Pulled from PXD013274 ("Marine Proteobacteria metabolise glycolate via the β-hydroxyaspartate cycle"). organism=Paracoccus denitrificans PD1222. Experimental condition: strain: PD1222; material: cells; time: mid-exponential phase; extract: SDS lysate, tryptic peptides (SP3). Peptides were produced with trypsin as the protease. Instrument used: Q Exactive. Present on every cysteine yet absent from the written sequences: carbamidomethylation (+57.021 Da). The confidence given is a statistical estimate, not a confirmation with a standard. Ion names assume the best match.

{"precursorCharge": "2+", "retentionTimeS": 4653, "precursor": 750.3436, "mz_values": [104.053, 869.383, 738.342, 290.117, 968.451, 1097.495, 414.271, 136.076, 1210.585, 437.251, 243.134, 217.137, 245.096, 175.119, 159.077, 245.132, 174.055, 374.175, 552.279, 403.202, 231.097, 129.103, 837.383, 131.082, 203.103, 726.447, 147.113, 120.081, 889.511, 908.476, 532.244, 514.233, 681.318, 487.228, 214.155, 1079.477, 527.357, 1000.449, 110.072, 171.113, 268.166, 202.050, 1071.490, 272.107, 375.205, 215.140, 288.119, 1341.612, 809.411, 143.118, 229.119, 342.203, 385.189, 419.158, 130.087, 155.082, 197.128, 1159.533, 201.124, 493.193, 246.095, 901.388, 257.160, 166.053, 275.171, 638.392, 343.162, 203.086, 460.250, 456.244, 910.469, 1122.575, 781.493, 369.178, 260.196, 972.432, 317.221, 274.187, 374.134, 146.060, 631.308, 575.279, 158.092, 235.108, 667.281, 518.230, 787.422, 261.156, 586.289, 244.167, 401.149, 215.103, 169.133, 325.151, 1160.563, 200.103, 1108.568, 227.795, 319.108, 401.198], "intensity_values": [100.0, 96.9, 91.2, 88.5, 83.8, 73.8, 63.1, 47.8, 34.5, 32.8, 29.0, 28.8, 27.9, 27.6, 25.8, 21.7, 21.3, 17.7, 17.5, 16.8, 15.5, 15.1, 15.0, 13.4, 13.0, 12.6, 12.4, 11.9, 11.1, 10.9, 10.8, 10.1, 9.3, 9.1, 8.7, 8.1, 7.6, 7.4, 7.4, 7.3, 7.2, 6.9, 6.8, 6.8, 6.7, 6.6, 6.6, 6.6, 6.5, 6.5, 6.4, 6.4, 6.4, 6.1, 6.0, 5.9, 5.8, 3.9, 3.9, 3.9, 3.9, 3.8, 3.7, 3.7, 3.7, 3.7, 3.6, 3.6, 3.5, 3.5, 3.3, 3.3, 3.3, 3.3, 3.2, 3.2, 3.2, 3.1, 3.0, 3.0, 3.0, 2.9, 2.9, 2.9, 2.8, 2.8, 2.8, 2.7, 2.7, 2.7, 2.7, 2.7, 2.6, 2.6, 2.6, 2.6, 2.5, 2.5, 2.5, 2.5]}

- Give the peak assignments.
  y1 (175.12), y2 (274.19), y3 (437.25), y4 (552.28), y5 (681.32), y6 (738.34), y7 (869.38), y8 (968.45), y9 (1097.50), y10 (1210.59), y11 (1341.61), b2 (159.08), b3 (290.12), b4 (403.20), b5 (532.24), b6 (631.31), y1-NH3 (158.09), y2-NH3 (257.16), y9-H2O (1079.48), b3-H2O (272.11), b4-H2O (385.19), b5-H2O (514.23), a2 (131.08), a4 (375.21), int EV-CO (201.12), int AM (203.09), int LE-CO (215.14), int ML-CO (217.14), int EV (229.12), int LE (243.13), int ML (245.13), int LEV (342.20), int MLE (374.18), imm. M (104.05), imm. Y (136.08)

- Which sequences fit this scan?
  SAMLEVMGEDYVR (high)